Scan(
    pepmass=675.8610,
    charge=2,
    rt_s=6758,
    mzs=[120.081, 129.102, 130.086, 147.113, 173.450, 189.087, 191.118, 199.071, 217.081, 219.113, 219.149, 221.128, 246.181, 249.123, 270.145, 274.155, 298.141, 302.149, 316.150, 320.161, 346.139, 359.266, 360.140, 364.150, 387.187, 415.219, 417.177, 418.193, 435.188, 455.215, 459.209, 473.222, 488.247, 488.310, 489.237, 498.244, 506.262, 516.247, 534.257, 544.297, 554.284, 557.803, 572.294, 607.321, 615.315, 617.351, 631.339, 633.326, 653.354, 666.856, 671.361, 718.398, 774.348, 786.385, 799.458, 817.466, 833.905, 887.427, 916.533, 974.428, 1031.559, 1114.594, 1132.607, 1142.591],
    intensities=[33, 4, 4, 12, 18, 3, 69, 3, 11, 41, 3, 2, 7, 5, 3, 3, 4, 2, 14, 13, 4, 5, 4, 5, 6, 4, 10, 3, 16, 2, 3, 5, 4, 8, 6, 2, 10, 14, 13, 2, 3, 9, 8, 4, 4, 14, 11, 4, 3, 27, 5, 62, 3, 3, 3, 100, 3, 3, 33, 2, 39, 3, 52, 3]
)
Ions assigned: y1 +K = 147.113, y2 +V = 246.181, y3 +L = 359.266, y4 +E = 488.310, y5 +E = 617.351, y6 +T = 718.398, y7 +V = 817.466, y8 +V = 916.533, y9 +D = 1031.559, y10 +T = 1132.607, b2 +AF = 219.113, b3 +T = 320.161, b4 +D = 435.188, b5 +V = 534.257, b6 +V = 633.326, y1-H2O = 129.102, y1-NH3 = 130.086, y7-H2O = 799.458, y10-H2O = 1114.594, y10-H2O++ = 557.803, y11-H2O++ = 631.339, b3-H2O = 302.149, b4-H2O = 417.177, b5-H2O = 516.247, b6-H2O = 615.315, a2 = 191.118, a5 = 506.262, precursor-H2O++ = 666.856, int. TD-CO = 189.087, int. TD-H2O = 199.071, int. TD = 217.081, int. FT-CO = 221.128, int. FT = 249.123, int. TDV-H2O = 298.141, int. TDV = 316.150, int. FTD-H2O = 346.139, int. TEE = 360.140, int. FTD = 364.150, int. TDVV = 415.219, int. VTEE = 459.209, int. TEEL = 473.222, F immonium = 120.081
Interpretation: AFTDVVTEELVK
Estimated confidence: near certain, 99%
Modifications: none
Calculated monoisotopic mass: 1349.7078 Da
Error: -0.3 ppm
Matched intensity: 88%
Bonds covered: 10 of 11
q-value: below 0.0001
Protein: DNA-binding protein HU (hup, C0DBJ4)
Neutral mass: 1349.707 Da

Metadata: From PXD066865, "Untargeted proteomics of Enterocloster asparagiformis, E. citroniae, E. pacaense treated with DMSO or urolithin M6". Experimental condition: material: cell lysate; treatment: vehicle (DMSO); time: 4 h. Digestion enzyme: trypsin. MS instrument: Orbitrap Fusion.